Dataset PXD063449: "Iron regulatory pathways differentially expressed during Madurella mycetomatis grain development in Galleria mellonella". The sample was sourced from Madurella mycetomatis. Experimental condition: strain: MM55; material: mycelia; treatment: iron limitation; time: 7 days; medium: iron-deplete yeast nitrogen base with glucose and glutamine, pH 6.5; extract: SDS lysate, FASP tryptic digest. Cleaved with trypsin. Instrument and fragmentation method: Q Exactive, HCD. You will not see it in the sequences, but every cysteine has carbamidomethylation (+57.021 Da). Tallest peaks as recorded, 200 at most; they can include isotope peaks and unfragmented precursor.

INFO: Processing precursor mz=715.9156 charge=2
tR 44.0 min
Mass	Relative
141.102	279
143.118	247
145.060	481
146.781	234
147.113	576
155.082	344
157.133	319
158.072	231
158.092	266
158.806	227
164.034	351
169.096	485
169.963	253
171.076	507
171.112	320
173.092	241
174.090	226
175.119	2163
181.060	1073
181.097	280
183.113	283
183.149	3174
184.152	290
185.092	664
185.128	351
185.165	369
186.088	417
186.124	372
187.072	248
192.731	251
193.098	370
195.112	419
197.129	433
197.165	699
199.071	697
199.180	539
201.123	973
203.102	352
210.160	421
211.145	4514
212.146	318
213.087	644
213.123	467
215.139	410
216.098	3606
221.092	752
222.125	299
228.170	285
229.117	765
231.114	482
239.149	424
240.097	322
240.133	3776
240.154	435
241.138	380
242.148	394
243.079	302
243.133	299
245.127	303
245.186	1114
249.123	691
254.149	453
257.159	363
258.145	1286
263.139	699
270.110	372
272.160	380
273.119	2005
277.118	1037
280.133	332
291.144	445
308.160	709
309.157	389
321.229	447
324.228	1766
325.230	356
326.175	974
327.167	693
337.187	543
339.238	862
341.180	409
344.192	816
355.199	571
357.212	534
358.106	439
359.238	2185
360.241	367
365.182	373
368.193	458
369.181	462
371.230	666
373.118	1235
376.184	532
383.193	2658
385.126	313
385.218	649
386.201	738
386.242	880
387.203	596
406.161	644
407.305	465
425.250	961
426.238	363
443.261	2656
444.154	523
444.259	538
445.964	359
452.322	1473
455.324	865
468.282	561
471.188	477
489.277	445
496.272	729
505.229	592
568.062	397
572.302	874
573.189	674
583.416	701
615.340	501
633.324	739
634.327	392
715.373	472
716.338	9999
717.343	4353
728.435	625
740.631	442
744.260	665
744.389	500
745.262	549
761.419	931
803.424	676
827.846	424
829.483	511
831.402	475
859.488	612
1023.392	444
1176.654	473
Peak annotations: 199.071 b(2)-17, 216.098 b(2), 245.186 y(2), 327.167 b(3)-17, 344.192 b(3), 425.250 b(4)-18, 426.238 b(4)-17, 443.261 b(4), 455.324 y(4), 572.302 b(5), 583.416 y(5)
Shortlist: {"SQKVEFEKPLIL": "99%"}
PTMs: none; Molecular formula: C67H111N15O19; Precursor error: -1.0 ppm; Share of listed intensity explained: 12%; Bond coverage: 7 of 11; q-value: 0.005; Protein match: Heat shock protein 60 (MMYC01_201385, A0A175WCI9); Residues: 236-247; Organism: Madurella mycetomatis; Precursor neutral mass: 1429.817 Da